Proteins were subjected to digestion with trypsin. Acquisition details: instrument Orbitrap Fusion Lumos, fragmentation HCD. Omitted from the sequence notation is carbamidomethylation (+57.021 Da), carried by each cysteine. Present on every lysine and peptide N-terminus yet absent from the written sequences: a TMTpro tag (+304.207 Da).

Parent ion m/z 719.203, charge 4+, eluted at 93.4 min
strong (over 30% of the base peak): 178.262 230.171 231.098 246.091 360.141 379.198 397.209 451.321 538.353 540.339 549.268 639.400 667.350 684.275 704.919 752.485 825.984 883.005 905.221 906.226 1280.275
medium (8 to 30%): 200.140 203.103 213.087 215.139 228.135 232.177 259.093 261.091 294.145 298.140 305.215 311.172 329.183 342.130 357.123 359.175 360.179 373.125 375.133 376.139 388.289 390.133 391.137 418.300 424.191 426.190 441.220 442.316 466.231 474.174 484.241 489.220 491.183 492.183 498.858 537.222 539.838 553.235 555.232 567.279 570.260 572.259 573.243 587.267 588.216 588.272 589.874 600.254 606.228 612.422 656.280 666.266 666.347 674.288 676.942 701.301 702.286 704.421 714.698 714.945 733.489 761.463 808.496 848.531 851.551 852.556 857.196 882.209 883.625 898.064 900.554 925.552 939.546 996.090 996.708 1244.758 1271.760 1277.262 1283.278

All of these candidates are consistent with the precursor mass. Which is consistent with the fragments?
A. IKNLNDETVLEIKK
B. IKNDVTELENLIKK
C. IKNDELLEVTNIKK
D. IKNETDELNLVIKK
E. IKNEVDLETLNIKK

B
Matched b and y ions: 9 for A, 20 for B, 11 for C, 9 for D and 11 for E.

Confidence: 0.99
What each peak is: y1 = 451.321, y2 = 883.625, y2^2 = 442.316, y3 = 996.708, y3^2 = 498.858, y5^2 = 612.422, y6^2 = 676.942, y7^2 = 733.489, y9^2 = 848.531, y10^2 = 898.064, b1 = 418.300, b4^2 = 540.339, b5^2 = 589.874, b7^2 = 704.919, b8^2 = 761.463, b9^2 = 825.984, b10^2 = 883.005, b11^2 = 939.546, b12^2 = 996.090, b13^3 = 808.496, p-18^4 = 714.698, p-17^4 = 714.945, tag ion = 305.215